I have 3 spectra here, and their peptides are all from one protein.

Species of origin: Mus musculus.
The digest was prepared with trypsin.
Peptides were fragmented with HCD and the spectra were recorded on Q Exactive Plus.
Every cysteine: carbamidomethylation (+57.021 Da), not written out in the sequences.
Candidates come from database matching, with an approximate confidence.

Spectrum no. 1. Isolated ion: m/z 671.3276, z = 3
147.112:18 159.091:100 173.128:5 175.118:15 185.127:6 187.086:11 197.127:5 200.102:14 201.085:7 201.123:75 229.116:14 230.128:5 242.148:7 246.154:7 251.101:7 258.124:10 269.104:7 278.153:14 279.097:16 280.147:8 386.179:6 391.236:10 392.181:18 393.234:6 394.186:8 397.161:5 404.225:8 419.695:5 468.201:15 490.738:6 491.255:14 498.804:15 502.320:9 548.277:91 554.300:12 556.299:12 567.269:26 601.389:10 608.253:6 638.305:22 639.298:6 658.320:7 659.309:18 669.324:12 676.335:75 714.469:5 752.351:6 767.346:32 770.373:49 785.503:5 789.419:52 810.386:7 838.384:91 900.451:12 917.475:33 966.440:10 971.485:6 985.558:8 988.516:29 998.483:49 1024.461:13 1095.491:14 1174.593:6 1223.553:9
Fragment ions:
- y1 +R, 175.118
- y2 +A, 246.154
- y4 +SA, 404.225
- y5 +S, 491.255
- y6 +G, 548.277
- y7 +Q, 676.335
- y8 +L, 789.419
- y9 +Q, 917.475
- y10 +A, 988.516
- y11 +W, 1174.593
- b2 +HM, 269.104
- b3 +Q, 397.161
- b4 +A, 468.201
- b5 +V, 567.269
- b6 +A, 638.305
- b7 +E, 767.346
- b8 +A, 838.384
- b8^2, 419.695
- b9 +W, 1024.461
- b10 +A, 1095.491
- b11 +Q, 1223.553
- y7-18, 658.320
- y7-17, 659.309
- y9-17, 900.451
- y10-17, 971.485
- b14-18^2, 752.351
- a8, 810.386
- QA internal, 200.102
- AE internal, 201.085
- AW-28 internal, 230.128
- QL internal, 242.148
- AW internal, 258.124
- WAQ internal, 386.179
- immonium W, 159.091
First choice: HMQAVAEAWAQLQGSSAAR
Probability correct: 0.99
Other possibilities: none close

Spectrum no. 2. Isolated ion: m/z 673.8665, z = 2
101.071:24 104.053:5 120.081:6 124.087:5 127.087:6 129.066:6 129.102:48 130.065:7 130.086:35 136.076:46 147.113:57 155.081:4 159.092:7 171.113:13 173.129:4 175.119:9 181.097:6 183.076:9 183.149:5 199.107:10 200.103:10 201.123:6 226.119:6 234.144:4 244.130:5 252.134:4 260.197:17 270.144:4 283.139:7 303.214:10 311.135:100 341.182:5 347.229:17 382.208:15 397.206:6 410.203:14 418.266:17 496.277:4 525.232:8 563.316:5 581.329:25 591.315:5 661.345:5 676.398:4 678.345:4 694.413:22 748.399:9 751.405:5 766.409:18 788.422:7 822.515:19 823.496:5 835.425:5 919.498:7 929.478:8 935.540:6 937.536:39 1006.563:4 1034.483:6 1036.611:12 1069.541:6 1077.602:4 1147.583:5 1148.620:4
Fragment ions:
- y1 +K, 147.113
- y2 +L, 260.197
- y3 +S, 347.229
- y4 +A, 418.266
- y5 +Y, 581.329
- y6 +L, 694.413
- y7 +K, 822.515
- y8 +D, 937.536
- y9 +V, 1036.611
- b2 +(-17.03)-QA, 183.076
- b3 +Q, 311.135
- b4 +V, 410.203
- b5 +D, 525.232
- b7 +KL, 766.409
- b8 +Y, 929.478
- y1-18, 129.102
- y1-17, 130.086
- y5-18, 563.316
- y6-18, 676.398
- b7-18, 748.399
- b10-18, 1069.541
- a2, 155.081
- a3, 283.139
- a4, 382.208
- SL-28 internal, 173.129
- AQ internal, 200.103
- SL internal, 201.123
- DK internal, 244.130
- immonium Q, 101.071
- immonium Y, 136.076
First choice: (-17.03)-QAQVDKLYASLK
Probability correct: 0.99
Other possibilities: none close

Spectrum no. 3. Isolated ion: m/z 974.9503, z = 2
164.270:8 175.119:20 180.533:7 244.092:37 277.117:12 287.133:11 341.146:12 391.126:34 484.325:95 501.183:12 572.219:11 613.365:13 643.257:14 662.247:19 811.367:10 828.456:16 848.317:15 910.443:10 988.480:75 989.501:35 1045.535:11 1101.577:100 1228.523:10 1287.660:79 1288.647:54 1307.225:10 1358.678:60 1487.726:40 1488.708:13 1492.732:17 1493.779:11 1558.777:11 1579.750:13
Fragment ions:
- y1 +R, 175.119
- y4 +PLV, 484.325
- y5 +E, 613.365
- y7 +SQ, 828.456
- y8 +C, 988.480
- y9 +L, 1101.577
- y10 +W, 1287.660
- y11 +A, 1358.678
- y12 +E, 1487.726
- y13 +A, 1558.777
- b3 +DAG, 244.092
- b4 +M(+15.99), 391.126
- b7 +AEA, 662.247
- b8 +W, 848.317
First choice: DAGM(+15.99)AEAWLCSQEPLVR
Probability correct: 0.99
Other possibilities: none close

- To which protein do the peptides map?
  Spectrin beta chain (Sptbn2, Q68FG2).